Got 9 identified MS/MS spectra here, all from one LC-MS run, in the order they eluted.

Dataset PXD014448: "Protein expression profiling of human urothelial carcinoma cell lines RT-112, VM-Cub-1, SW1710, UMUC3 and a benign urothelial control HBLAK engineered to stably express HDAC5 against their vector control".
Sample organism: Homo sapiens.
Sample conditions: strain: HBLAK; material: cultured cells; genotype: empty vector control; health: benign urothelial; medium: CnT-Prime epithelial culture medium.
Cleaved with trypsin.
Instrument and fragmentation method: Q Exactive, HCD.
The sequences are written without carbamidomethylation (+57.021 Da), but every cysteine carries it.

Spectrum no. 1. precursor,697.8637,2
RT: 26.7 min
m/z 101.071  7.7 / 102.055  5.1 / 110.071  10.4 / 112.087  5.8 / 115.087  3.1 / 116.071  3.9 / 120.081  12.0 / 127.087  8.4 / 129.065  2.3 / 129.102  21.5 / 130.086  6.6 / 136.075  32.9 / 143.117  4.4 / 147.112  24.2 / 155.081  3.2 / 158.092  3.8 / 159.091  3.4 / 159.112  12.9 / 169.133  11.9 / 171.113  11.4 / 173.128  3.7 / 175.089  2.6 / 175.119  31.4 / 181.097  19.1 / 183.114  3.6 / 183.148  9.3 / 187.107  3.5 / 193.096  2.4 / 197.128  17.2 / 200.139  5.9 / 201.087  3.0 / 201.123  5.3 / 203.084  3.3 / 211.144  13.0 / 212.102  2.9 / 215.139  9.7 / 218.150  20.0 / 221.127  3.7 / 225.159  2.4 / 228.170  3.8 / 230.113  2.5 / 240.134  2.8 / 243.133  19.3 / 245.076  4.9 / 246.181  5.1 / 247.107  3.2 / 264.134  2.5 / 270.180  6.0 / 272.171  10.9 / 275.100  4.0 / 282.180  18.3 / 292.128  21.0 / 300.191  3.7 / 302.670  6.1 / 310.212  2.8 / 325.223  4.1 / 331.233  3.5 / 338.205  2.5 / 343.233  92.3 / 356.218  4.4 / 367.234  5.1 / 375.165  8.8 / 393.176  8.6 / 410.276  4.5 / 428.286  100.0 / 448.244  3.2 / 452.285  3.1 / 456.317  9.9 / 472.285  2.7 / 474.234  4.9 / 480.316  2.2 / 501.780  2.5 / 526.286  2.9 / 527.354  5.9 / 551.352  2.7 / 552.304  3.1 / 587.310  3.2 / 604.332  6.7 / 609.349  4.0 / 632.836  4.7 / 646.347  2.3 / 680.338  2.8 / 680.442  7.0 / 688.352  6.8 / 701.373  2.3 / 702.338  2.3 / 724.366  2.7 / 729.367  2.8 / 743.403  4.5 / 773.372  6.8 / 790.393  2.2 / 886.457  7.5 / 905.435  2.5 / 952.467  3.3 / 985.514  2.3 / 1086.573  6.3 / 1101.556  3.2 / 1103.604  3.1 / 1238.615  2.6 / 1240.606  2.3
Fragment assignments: 136.075 (imm. Y), 175.119 (y(1)), 292.128 (b(2)), 375.165 (b(3)-18), 393.176 (b(3)), 101.071 (imm. Q), 886.457 (b(8)-18), 773.372 (b(7)-18), 604.332 (y(4)), 1086.573 (y(9)-17), 112.087 (imm. R-17), 474.234 (b(4)-18), 275.100 (b(2)-17), 158.092 (y(1)-17), 587.310 (b(5)-18), 552.304 (y(9)^2+), 1103.604 (y(9)), 264.134 (a(2)), 501.780 (y(8)^2+), 985.514 (y(8)-17), 702.338 (y(5)-17), 790.393 (y(6))
Best match: YQTVIADICRR (prob. 98%)
Modified residues: only the fixed ones
Calculated monoisotopic mass: 1393.7136 Da
Protein's organism: Homo sapiens

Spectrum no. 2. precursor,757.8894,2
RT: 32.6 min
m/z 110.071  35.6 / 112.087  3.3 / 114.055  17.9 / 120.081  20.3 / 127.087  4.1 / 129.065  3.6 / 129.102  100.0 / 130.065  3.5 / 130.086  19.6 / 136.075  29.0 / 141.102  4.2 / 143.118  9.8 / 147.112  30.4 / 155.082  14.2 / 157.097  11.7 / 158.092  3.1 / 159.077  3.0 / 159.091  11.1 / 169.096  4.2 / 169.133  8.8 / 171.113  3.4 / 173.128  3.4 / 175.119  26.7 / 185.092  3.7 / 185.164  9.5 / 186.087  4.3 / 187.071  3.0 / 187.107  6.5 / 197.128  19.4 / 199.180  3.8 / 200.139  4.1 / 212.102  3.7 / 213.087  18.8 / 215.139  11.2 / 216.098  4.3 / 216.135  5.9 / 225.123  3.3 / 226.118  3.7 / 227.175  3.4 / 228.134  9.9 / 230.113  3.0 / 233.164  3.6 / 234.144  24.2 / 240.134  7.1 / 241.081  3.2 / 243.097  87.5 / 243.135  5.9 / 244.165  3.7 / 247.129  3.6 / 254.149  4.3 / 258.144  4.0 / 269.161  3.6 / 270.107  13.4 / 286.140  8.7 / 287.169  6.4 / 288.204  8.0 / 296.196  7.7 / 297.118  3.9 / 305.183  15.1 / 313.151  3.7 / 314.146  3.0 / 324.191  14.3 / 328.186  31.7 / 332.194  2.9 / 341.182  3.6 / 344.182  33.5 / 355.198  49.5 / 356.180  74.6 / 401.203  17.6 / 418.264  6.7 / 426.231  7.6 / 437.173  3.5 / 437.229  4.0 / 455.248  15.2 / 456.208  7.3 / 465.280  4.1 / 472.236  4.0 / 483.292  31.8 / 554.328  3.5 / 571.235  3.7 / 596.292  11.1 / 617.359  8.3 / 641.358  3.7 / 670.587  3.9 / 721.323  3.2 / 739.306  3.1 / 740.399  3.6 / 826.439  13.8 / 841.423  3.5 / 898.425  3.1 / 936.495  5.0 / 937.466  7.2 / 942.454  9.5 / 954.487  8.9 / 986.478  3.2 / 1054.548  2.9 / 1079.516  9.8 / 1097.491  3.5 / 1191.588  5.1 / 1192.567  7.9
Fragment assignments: 129.102 (y(1)-18), 147.112 (y(1)), 234.144 (y(2)), 130.086 (y(1)-17), 197.128 (a(2)), 305.183 (y(3)), 324.191 (b(3)), 596.292 (y(11)^2+), 617.359 (y(6)), 1192.567 (b(11)-18), 296.196 (a(3)), 418.264 (y(4)), 287.169 (y(3)-18), 216.135 (y(2)-18), 1191.588 (y(11)), 225.123 (b(2)), 898.425 (b(8))
Best match: (pyro)-QLVSDEDKAQLASK (prob. 99%)
Modified residues: cyclisation to pyroglutamate on the N-terminus
Calculated monoisotopic mass: 1513.7624 Da
Protein's organism: Homo sapiens

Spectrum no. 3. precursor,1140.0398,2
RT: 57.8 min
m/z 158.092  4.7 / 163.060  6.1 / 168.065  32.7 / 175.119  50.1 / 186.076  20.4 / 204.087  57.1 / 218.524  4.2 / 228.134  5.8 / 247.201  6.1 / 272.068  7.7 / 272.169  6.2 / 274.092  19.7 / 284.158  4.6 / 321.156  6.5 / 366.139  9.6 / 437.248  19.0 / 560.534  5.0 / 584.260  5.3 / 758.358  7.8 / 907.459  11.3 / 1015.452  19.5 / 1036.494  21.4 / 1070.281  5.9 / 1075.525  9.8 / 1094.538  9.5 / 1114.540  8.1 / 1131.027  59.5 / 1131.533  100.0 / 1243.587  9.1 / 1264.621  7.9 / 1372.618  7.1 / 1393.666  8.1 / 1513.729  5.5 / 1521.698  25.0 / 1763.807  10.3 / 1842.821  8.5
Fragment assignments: 1131.533 (prec-17^2+), 1131.027 (prec-18^2+), 175.119 (y(1)), 1521.698 (y(12)), 1036.494 (y(8)), 1015.452 (b(8)), 437.248 (y(3)), 907.459 (y(7)), 1075.525 (y(17)^2+), 1243.587 (b(10)), 1842.821 (b(15)), 1114.540 (b(9)), 1393.666 (y(11)), 1264.621 (y(10)), 758.358 (b(6)), 272.068 (b(2)-18), 1372.618 (b(11)), 321.156 (y(2)-17), 228.134 (internal NL), 584.260 (b(5)-18), 158.092 (y(1)-17)
Best match: ECAQLRQEVEENLNEVYR (prob. 99%)
Modified residues: only the fixed ones
Calculated monoisotopic mass: 2278.0648 Da
Protein's organism: Homo sapiens

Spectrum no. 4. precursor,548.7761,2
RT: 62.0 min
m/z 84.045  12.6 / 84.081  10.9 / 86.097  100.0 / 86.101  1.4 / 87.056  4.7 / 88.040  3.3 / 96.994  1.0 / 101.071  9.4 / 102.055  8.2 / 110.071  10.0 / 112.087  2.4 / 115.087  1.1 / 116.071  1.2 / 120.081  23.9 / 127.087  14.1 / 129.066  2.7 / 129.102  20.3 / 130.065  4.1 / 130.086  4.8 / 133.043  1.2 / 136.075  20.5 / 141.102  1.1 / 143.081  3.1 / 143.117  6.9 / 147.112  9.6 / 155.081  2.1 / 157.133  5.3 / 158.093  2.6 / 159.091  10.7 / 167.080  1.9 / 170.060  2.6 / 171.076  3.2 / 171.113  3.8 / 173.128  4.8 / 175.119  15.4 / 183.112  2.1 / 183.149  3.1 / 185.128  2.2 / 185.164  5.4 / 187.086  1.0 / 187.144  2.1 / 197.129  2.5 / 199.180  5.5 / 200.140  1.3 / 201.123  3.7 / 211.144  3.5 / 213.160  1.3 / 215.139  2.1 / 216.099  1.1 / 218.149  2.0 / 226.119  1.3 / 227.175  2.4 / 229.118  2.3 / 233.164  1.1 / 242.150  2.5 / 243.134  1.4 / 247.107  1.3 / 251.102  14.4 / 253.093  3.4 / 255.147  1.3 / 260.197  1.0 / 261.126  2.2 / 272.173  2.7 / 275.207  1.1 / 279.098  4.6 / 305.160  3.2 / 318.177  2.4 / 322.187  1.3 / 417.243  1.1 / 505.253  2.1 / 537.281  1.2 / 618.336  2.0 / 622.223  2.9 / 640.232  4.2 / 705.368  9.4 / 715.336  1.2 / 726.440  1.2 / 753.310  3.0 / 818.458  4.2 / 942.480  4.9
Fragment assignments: 86.097 (imm. L/I), 136.075 (imm. Y), 175.119 (y(1)), 251.102 (a(2)), 705.368 (y(6)), 279.098 (b(2)), 818.458 (y(7)), 88.040 (a(1)), 158.093 (y(1)-17), 112.087 (imm. R-17), 505.253 (y(4)), 618.336 (y(5)), 133.043 (imm. C(cam))
Best match: DYISICGLR (prob. 98%)
Modified residues: only the fixed ones
Calculated monoisotopic mass: 1095.5383 Da
Protein's organism: Homo sapiens

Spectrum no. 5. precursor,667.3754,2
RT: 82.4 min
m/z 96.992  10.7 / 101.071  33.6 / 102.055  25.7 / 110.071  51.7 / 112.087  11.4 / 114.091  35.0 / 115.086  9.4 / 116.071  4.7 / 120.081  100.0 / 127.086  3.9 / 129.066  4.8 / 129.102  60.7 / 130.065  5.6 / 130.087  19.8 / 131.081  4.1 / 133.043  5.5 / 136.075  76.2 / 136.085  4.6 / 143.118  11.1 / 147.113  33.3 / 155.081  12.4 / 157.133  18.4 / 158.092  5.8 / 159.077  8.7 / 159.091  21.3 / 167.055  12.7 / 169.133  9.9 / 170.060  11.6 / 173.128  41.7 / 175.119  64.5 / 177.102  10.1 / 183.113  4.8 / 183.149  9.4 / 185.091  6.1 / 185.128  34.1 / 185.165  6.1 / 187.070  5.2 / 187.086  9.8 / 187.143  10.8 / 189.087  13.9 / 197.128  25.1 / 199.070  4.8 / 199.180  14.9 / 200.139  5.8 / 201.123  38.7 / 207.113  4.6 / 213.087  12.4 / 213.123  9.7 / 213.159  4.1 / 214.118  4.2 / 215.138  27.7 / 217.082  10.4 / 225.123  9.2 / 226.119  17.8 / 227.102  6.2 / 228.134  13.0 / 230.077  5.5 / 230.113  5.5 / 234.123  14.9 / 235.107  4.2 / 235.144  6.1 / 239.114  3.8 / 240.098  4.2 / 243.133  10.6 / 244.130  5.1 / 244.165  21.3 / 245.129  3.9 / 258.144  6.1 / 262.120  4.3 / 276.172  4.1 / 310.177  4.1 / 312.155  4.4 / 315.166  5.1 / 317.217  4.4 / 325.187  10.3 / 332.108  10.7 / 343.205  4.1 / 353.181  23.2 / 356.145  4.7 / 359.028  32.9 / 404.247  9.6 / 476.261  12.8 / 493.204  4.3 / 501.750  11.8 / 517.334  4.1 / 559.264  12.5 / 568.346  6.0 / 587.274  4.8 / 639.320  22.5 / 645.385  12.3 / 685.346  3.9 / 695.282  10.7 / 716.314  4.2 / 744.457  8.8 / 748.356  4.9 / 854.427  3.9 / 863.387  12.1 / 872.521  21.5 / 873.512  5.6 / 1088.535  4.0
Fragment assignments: 120.081 (imm. F), 129.102 (y(1)-18), 173.128 (a(2)), 201.123 (b(2)), 147.113 (y(1)), 872.521 (y(10)), 130.087 (y(1)-17), 228.134 (internal GAV), 404.247 (y(4)), 744.457 (y(8)), 258.144 (internal LSG), 315.166 (b(3)), 183.113 (b(2)-18), 317.217 (y(3)), 517.334 (y(5))
Best match: SLNFGAVGALSGIK (prob. 99%)
Modified residues: none
Calculated monoisotopic mass: 1332.7402 Da
Protein's organism: Homo sapiens

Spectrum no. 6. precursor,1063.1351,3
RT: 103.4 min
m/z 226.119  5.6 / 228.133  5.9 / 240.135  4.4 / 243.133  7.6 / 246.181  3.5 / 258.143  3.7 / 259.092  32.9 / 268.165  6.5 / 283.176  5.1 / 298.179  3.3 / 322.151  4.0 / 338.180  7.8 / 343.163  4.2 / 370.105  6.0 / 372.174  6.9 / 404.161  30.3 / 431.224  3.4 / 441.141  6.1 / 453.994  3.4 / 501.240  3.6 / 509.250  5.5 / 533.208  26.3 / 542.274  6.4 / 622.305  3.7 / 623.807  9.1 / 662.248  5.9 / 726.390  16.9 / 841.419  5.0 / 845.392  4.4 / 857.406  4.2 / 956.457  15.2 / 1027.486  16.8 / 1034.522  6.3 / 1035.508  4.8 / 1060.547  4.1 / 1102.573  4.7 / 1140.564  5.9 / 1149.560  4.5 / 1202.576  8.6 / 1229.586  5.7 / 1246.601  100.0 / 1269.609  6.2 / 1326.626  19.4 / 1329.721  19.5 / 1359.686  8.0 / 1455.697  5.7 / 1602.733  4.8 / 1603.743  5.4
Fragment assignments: 1326.626 (y(12)), 726.390 (y(6)), 1027.486 (y(9)), 956.457 (y(8)), 338.180 (y(2)), 243.133 (y(3)^2+), 542.274 (y(4)), 1269.609 (y(11)), 1140.564 (y(10)), 1455.697 (y(13)), 1603.743 (y(14) iso1), 841.419 (y(7)), 1602.733 (y(14)), 240.135 (b(3)-18), 857.406 (y(15)-18^2+), 258.143 (b(3))
Best match: GSLVKDSQYEM(ox)DSEFEGELADDLAGFYR (prob. 90%)
Modified residues: oxidation on M11
Calculated monoisotopic mass: 3186.3976 Da
Protein's organism: Homo sapiens

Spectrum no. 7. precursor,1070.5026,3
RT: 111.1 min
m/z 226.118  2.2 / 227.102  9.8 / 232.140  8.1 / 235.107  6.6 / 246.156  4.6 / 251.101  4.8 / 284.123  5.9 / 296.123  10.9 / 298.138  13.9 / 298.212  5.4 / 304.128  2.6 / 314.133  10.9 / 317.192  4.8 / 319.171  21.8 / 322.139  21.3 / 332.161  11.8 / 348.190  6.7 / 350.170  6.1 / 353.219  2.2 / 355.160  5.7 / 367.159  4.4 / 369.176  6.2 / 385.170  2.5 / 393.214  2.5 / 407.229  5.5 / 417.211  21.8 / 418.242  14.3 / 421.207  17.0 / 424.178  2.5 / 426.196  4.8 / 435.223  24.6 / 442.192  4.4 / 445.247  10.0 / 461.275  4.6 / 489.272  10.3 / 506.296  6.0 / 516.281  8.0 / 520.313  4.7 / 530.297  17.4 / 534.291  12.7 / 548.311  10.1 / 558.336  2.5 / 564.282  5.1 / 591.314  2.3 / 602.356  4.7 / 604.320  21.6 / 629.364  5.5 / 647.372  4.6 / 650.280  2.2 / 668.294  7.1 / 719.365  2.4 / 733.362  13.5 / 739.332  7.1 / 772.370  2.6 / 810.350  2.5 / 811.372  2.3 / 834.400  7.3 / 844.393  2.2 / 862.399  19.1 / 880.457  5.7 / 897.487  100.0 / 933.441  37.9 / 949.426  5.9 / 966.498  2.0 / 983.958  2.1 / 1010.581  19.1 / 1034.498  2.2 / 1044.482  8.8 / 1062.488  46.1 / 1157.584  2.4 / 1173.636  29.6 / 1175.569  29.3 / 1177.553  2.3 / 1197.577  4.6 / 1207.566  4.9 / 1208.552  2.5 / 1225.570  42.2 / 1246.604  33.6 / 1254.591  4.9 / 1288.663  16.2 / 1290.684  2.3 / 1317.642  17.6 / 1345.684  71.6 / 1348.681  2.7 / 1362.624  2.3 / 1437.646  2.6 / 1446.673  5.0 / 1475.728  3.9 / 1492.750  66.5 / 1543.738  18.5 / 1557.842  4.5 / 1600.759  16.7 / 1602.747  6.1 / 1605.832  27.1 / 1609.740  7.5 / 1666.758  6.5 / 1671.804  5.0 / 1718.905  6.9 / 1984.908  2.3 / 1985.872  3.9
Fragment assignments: 1062.488 (y(9)), 1225.570 (b(10)), 933.441 (y(8)), 1246.604 (y(11)), 1175.569 (y(10)), 319.171 (y(3)), 604.320 (y(5)), 862.399 (y(7)), 1543.738 (y(14)), 1317.642 (y(12)), 1600.759 (y(15)), 418.242 (y(4)), 298.138 (internal PEA), 733.362 (y(6)), 314.133 (b(3)-17), 232.140 (y(2)), 1609.740 (b(14)), 834.400 (b(7)), 1666.758 (b(15)), 369.176 (internal PEAA), 949.426 (b(8)), 284.123 (internal GPE), 355.160 (internal AGPE), 1446.673 (y(13)), 1671.804 (y(16)), 1207.566 (b(10)-18), 1197.577 (a(10)), 442.192 (internal PDTAG), 1437.646 (b(12)), 772.370 (y(14)^2+), 385.170 (internal PDTA), 1208.552 (b(10)-17), 719.365 (b(6)), 591.314 (b(5)), 1984.908 (y(19)), 844.393 (y(7)-18), 226.118 (internal AGP), 983.958 (y(19)-18^2+)
Best match: KSDLFQDDLYPDTAGPEAALEAEEWVSGR (prob. 99%)
Modified residues: none
Calculated monoisotopic mass: 3208.4837 Da
Protein's organism: Homo sapiens

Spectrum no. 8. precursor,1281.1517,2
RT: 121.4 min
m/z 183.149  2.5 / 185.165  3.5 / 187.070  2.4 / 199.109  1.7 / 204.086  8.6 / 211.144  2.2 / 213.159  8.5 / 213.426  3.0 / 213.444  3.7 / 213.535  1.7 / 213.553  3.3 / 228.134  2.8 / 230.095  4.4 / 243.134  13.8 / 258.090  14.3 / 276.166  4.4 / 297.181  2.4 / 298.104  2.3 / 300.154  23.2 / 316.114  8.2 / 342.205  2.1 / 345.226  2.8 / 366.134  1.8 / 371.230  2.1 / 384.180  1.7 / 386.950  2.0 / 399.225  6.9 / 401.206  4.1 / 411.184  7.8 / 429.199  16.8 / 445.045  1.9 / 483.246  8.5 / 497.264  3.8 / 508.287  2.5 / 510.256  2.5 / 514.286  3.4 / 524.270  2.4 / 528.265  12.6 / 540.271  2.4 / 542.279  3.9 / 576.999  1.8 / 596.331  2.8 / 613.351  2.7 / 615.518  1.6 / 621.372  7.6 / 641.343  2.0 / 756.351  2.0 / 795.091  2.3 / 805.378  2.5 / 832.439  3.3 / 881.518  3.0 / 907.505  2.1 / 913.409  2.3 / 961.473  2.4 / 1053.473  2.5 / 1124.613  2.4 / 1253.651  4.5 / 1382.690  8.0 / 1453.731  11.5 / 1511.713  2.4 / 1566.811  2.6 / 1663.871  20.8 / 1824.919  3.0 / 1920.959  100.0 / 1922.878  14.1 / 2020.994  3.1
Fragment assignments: 1920.959 (y(16)), 300.154 (b(3)), 1663.871 (y(14)), 429.199 (b(4)), 258.090 (internal PC), 243.134 (b(2)), 1453.731 (y(12)), 213.159 (internal LV), 316.114 (internal EGE), 1382.690 (y(11)), 411.184 (b(4)-18), 621.372 (y(5)), 399.225 (internal GELV), 1253.651 (y(10)), 230.095 (internal PC-28), 401.206 (a(4)), 542.279 (b(5)), 185.165 (internal LV-28), 514.286 (a(5)), 832.439 (y(14)^2+), 881.518 (y(7)), 345.226 (y(3)), 613.351 (a(6)), 1566.811 (y(13)), 183.149 (internal PL-28), 508.287 (y(4)), 187.070 (internal EG), 1124.613 (y(9)), 524.270 (b(5)-18), 298.104 (internal EGE-18), 211.144 (internal PL), 342.205 (internal ELV), 641.343 (b(6))
Best match: LEGELVPCPLAEENEFILYAVR (prob. 99%)
Modified residues: only the fixed ones
Calculated monoisotopic mass: 2560.2883 Da
Protein's organism: Homo sapiens

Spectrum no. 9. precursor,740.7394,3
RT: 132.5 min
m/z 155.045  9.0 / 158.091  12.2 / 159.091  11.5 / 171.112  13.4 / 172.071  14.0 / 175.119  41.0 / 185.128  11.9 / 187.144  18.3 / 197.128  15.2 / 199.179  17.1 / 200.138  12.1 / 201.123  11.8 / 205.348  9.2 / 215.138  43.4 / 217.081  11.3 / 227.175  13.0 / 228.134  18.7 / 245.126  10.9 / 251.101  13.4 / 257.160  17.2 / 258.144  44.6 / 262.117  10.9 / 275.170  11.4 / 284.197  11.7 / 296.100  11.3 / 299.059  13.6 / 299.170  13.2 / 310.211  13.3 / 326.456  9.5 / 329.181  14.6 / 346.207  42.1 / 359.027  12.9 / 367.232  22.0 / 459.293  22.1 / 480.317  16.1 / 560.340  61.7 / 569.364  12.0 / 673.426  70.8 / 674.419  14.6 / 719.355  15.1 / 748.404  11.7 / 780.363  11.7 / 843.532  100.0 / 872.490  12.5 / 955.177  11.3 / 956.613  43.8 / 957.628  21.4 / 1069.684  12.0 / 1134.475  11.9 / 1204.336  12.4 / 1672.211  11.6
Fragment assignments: 843.532 (y(8)), 673.426 (y(6)), 560.340 (y(5)), 258.144 (y(2)-17), 956.613 (y(9)), 215.138 (internal IT), 346.207 (y(3)), 459.293 (y(4)), 228.134 (internal NI), 187.144 (internal IT-28), 257.160 (y(2)-18), 199.179 (internal LL-28), 197.128 (internal IT-18), 329.181 (y(3)-17), 172.071 (b(2)), 171.112 (internal LG), 299.170 (internal INA), 227.175 (internal LL), 200.138 (internal NI-28), 1069.684 (y(10)), 185.128 (internal AL), 1134.475 (b(11)-17), 284.197 (internal LLG), 275.170 (y(2)), 217.081 (internal SE), 262.117 (internal FN), 155.045 (b(2)-17)
Best match: GNSEGFFNINALLGIITLAQK (prob. 90%)
Modified residues: none
Calculated monoisotopic mass: 2219.1950 Da
Protein's organism: Homo sapiens